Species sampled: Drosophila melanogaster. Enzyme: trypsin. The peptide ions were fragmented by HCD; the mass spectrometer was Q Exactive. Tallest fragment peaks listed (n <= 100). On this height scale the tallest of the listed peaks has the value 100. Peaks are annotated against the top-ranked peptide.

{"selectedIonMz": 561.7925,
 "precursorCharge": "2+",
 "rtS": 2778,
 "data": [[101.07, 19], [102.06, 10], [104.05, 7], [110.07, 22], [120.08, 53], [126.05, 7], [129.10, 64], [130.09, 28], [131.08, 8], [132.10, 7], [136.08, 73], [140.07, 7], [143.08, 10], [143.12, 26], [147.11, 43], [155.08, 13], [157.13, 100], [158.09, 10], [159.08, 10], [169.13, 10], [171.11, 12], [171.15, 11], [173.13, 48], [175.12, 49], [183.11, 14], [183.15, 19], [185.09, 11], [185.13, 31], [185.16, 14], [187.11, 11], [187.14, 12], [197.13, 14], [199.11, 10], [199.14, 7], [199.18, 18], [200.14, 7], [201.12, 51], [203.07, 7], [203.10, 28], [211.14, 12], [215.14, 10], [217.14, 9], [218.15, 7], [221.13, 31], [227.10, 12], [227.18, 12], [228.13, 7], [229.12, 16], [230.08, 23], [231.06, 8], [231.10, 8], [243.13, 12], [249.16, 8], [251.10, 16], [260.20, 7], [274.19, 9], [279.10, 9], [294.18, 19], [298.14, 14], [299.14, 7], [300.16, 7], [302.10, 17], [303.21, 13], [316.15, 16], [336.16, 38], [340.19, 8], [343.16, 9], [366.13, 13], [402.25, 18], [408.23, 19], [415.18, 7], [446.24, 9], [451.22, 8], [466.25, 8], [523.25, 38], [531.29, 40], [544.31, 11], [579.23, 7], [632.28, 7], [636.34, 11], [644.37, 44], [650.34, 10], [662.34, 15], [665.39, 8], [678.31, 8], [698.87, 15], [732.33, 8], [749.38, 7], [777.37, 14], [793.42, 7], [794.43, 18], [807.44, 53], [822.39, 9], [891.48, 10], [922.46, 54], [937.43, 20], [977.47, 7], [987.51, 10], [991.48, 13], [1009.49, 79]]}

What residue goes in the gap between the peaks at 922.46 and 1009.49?
Gap of 87.03 observed, consistent with residue mass 87.03 for serine (S).

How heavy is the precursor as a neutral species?
The neutral mass is 1121.570 Da, from (m/z − 1.00728) × 2.

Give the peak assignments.
y1 +R (175.12), y2 +V (274.19), y3 +Q (402.25), y4 +E (531.29), y5 +L (644.37), y6 +Y (807.44), y7 +D (922.46), y8 +S (1009.49), b2 +IS (201.12), b3 +D (316.15), y1-NH3 (158.09), y8-H2O (991.48), b2-H2O (183.11), b3-H2O (298.14), a2 (173.13), internal-SDY (366.13), Q immonium (101.07), E immonium (102.06), Y immonium (136.08)

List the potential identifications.
1. ISDYLEQVR (prob. 99%)

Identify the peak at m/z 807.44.
m/z 807.44 is labelled y6, which refers to the last 6 residues (YLEQVR), charge 1+.

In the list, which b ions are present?
b2 and b3.